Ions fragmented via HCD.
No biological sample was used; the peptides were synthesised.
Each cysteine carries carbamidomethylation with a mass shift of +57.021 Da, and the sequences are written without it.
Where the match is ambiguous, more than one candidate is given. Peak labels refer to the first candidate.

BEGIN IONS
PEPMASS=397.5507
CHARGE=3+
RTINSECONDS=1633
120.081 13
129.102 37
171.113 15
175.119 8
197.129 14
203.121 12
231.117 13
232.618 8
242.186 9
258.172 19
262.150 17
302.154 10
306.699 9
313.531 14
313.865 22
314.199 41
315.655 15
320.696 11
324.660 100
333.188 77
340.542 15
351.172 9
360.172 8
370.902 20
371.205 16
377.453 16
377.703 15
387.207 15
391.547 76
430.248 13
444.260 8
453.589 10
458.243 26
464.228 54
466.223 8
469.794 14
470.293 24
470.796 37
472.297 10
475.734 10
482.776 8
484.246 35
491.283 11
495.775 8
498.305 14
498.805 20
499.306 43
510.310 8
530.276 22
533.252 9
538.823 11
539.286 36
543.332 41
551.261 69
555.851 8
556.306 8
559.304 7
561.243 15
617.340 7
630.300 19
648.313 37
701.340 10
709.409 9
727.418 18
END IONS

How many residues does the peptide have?
It contains 11 residues.

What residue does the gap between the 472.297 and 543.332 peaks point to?
For a gap of 71.035, the match is alanine (A), with residue mass 71.037.

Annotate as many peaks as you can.
175.119 (y1 +R), 262.150 (y2 +S), 333.188 (y3 +A), 464.228 (y4 +M), 232.618 (y4++), 551.261 (y5 +S), 648.313 (y6 +P), 324.660 (y6++), 539.286 (y10++), 242.186 (b2 +IK), 472.297 (b4 +MV), 543.332 (b5 +A), 320.696 (b6++ +P), 727.418 (b7 +S), 533.252 (y5-H2O), 630.300 (y6-H2O), 315.655 (y6-H2O++), 701.340 (y7-H2O), 351.172 (y7-H2O++), 466.223 (y9-H2O++), 530.276 (y10-H2O++), 709.409 (b7-H2O), 391.547 (precursor-H2O+++), 171.113 (int(VA)), 203.121 (int(MV-CO)), 231.117 (int(MV)), 302.154 (int(MVA)), 430.248 (int(KMVA))

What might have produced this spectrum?
IKMVAPSMASR, 99%

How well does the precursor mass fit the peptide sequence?
The error is -0.7 ppm relative to the theoretical m/z of 397.5510.

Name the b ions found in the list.
b2, b4, b5, b6 and b7.